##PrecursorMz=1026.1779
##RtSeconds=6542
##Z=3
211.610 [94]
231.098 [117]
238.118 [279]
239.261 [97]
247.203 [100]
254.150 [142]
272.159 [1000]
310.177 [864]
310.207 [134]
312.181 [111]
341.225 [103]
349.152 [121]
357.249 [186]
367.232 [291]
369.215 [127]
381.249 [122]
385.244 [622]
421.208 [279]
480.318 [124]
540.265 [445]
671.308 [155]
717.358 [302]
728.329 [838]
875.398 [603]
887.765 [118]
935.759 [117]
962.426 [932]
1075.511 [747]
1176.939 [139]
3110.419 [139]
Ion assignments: internal TE = 231.098, b3-H2O = 254.150, b3 = 272.159, y2 = 310.177, internal ANY = 349.152, a4 = 357.249, b4-H2O = 367.232, internal PSAL = 369.215, b4 = 385.244, y3-H2O = 421.208, b5-H2O = 480.318, y4 = 540.265, y5 = 671.308, y6 = 728.329, y7 = 875.398, y8 = 962.426, y9 = 1075.511
Suggested sequence: TVAILTDEQNSPSALANYLLSFGMTEYK
Match confidence: very likely
Formula: C137H214N32O46S
Monoisotopic mass: 3075.5111 Da
Mass error: +0.3 ppm
Bonds covered: 9 of 27
Protein: Precorrin-6Y C5,15-methyltransferase (Decarboxylating), CbiT subunit (cbiT, A0A0B6AKI4)
Location: 136-163
Stretches of unproven order: T1-A3, L5-L19, T25-E26, Y27-K28

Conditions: Origin (species): Priestia megaterium NBRC 15308 = ATCC 14581. Experimental condition: strain: NBRC 15308 (ATCC 14581). Proteins were digested with trypsin. Analysis was carried out on Q Exactive.